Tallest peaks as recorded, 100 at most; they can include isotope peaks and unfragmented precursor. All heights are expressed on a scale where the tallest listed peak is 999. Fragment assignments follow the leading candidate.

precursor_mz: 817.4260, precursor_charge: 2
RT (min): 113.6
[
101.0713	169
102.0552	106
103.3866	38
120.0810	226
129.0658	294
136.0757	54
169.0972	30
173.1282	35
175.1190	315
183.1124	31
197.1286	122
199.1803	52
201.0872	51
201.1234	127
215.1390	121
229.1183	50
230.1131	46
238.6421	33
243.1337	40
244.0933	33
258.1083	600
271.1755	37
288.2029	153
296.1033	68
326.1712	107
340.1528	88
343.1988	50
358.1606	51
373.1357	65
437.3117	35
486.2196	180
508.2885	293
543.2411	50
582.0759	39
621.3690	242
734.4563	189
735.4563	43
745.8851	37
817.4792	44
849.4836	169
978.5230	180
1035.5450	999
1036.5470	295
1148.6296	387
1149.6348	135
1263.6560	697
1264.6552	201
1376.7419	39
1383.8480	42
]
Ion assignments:
  1035.55 y9
  1263.66 y11
  258.11 b3
  1148.63 y10
  175.12 y1
  1036.55 y9 isotope
  129.07 b2
  508.29 y4
  621.37 y5
  1264.66 y11 isotope
  734.46 y6
  978.52 y8
  486.22 b5
  101.07 a2
  849.48 y7
  288.20 y2
  1149.63 y10 isotope
  201.12 int ID-CO
  215.14 int EI-CO
  102.06 immonium E
  340.15 int EID-H2O
  136.08 immonium Y
  358.16 int EID
  201.09 int AE
  229.12 int ID
  230.11 a3
  735.46 y6 isotope
  243.13 int EI
  1376.74 y12
  271.18 y2-NH3
Peptide candidates:
#1 GAEIDLGEDIIGYLR [99%]
Error: +0.9 ppm
Intensity explained: 85%
Bond coverage: 12 of 14
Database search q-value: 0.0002
Neutral mass: 1632.837 Da
Order taken from the database: G1-A2, G12-Y13

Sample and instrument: Proteins were digested with trypsin. Analysis was carried out on Q Exactive HF.